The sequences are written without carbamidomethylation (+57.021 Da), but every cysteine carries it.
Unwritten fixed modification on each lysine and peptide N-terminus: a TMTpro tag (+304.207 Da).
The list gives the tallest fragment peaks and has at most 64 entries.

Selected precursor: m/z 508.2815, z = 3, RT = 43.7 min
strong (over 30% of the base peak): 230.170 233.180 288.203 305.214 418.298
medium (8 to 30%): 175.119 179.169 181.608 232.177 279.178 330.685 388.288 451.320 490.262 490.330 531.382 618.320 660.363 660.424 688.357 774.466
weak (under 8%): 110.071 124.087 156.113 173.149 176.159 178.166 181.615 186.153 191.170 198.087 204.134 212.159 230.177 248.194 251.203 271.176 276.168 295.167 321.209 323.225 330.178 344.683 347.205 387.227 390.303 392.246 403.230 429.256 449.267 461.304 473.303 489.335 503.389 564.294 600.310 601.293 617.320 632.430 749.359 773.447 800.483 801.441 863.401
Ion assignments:
175.119	y1 +R
288.203	y2 +L
403.230	y3 +D
490.262	y4 +S
618.320	y5 +Q
749.359	y6 +M
863.401	y7 +N
418.298	b1 +L
531.382	b2 +L
660.424	b3 +E
774.466	b4 +N
271.176	y2-NH3
600.310	y5-H2O
601.293	y5-NH3
390.303	a1
503.389	a2
632.430	a3
305.214	intact tag
Proposed peptides:
- LLENMQSDLR [99%]
PTMs: only the fixed ones | Formula: C58[13C]7H112N16[15N]2O21S | Mass error: +5.3 ppm | Source protein: Protein MON2 homolog (MON2, Q7Z3U7) | Observed mass: 1521.823 Da

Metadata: In terms of species, the sample is from Homo sapiens. Urea lysis, reduction and alkylation, chloroform-methanol precipitation, LysC/trypsin digestion, TMT labelling, basic pH reversed-phase fractionation (96 concatenated to 24, 12 analysed), LC-MS/MS on Orbitrap Eclipse. Sample conditions: material: Merkel cell carcinoma cells. Proteins were proteolysed with trypsin. Acquisition: HCD on Orbitrap Eclipse.